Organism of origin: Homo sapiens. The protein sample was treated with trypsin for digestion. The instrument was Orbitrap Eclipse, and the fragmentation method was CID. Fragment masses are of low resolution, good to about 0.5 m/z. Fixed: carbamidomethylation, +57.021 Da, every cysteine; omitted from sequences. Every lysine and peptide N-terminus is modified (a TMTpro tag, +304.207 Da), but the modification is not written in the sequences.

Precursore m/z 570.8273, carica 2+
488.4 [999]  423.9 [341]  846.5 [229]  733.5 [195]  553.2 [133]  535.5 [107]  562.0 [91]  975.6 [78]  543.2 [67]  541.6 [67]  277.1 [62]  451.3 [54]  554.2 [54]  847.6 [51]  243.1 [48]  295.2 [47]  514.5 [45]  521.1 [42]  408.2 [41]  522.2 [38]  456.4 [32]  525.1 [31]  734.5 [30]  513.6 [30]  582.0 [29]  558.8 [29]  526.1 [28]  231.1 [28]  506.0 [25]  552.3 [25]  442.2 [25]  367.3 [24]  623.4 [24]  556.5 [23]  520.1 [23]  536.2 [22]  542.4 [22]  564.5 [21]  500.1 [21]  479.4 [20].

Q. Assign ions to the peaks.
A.
295.2: y2 +EF
408.2: y3 +L
733.5: b4
846.5: b5 +L
975.6: b6 +E
277.1: y2-H2O
562.0: precursor-H2O++
734.5: b4 13C
847.6: b5 13C

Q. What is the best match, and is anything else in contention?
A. DTVLLEF
Probability: 95%
Other possibilities: nothing close